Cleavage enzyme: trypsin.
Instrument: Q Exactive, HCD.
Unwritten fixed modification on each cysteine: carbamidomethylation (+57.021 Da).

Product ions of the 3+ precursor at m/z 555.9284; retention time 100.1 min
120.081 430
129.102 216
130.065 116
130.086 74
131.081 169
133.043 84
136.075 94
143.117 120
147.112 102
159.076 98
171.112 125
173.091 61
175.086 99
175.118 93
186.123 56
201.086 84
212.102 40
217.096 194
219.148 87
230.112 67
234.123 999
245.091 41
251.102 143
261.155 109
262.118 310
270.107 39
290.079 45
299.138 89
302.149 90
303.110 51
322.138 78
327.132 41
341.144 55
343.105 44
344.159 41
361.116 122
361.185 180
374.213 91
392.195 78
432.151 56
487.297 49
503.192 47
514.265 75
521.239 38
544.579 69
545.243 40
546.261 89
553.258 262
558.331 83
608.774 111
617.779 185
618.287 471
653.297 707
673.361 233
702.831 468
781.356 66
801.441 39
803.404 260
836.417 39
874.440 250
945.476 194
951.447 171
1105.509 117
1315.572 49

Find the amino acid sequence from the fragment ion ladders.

The precursor at m/z 555.9284 with charge 3+ has a neutral mass of 1664.763 Da.

y ladder, read from the C-terminal end, beginning with water plus a proton (19.018):
y1 147.112: +128.094 = K
y2 261.155: +114.043 = N
y3 392.195: +131.040 = M
y4 521.239: +129.044 = E
y5 618.287: +97.048 = P
y7 803.404: +185.117 = a gap, perhaps G + K
y8 874.440: +71.036 = A
y9 945.476: +71.036 = A
y10 1105.509: +160.033 = C(+57.02)
End of the y ladder to MH+: 560.26 = unidentified residues

The b-ion series, read from the N-terminus, with a start of 1.007 (one proton):
b2 262.118: +261.111 = a gap, perhaps F + N
b3 361.185: +99.067 = V

Between the cleavages of b 361.185 and y 1105.509, by the precursor mass: 200.08 = a gap, perhaps A + E

So far the sequence reads [gap 261.111]V[gap 200.08]CAA[gap 185.117]PEMNK, with masses in place of the unread parts.

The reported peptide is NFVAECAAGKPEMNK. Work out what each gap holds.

Gap 261.111 -> NF (261.111)
Gap 200.08 -> AE (200.080)
Gap 185.117 -> GK (185.116)
Calculated mass 1664.765 Da; observed 1664.763 Da.

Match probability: 99%
Ion assignments:
- 120.081: imm F
- 129.102: y1-H2O
- 130.086: y1-NH3
- 131.081: y2++
- 133.043: imm C(cam)
- 143.117: int(VA-CO)
- 147.112: y1
- 171.112: int(VA)
- 173.091: int(AE-CO)
- 186.123: int(GK)
- 201.086: int(AE)
- 234.123: a2
- 245.091: b2-NH3
- 261.155: y2
- 262.118: b2
- 290.079: int(EC)
- 303.110: int(CAA)
- 343.105: int(AEC-H2O)
- 344.159: b3-NH3
- 361.116: int(AEC)
- 361.185: b3
- 392.195: y3
- 432.151: int(AECA)
- 521.239: y4
- 553.258: y10++
- 608.774: y11-H2O++
- 617.779: y11++
- 618.287: y5
- 653.297: y12++
- 702.831: y13++
- 803.404: y7
- 874.440: y8
- 945.476: y9
- 1105.509: y10